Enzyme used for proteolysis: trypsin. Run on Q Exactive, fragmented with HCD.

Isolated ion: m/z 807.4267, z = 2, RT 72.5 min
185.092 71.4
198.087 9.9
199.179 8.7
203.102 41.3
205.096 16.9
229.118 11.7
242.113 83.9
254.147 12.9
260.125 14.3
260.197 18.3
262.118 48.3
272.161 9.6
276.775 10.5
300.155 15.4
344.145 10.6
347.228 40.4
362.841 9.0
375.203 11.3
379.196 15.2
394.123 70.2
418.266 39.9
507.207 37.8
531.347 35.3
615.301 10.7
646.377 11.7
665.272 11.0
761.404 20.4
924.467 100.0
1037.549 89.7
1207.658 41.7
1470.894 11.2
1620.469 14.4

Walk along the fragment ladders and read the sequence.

With m/z 807.4267 and charge 2+, the precursor has a neutral mass of 1612.839 Da.

In the y series, reading runs from the C-terminus and begins at water plus a proton (19.018):
y2 260.197: +241.179 = maybe K + L/I; order not shown
y3 347.228: +87.031 = S
y4 418.266: +71.038 = A
y5 531.347: +113.081 = L/I
y6 646.377: +115.030 = D
y7 761.404: +115.027 = D
y8 924.467: +163.063 = Y
y9 1037.549: +113.082 = L/I
y11 1207.658: +170.109 = maybe A + V, or G + L/I; order not shown
MH+ minus the last y ion: 406.19 = residues not identified by this step

b fragments, read from the N-terminus, starting with one proton (1.007):
b2 203.102: +202.095 = maybe A + M, or T + T; order not shown
b3 260.125: +57.023 = G

Between the cleavages of b 260.125 and y 1207.658, by the precursor mass: 147.07 = F

Result: <202.095>GF<170.109>LYDDLAS<241.179>, incomplete where a mass is shown. Each L may be isoleucine.

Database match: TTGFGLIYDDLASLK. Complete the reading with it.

- TT: calculated 202.095, observed 202.095
- GL: calculated 170.106, observed 170.109
- LK: calculated 241.179, observed 241.179
The peptide's calculated mass is 1612.835 Da.

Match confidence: firm, 99%
Assigned peaks: b2-H2O 185.092; b2 203.102; internal-GF 205.096; internal-DL 229.118; b3-H2O 242.113; b3 260.125; y2 260.197; internal-GFG 262.118; internal-LAS 272.161; internal-DLA 300.155; internal-DDL 344.145; y3 347.228; internal-GFGL 375.203; internal-YDD 394.123; y4 418.266; internal-IYDD 507.207; y5 531.347; y6 646.377; y7 761.404; y8 924.467; y9 1037.549; y11 1207.658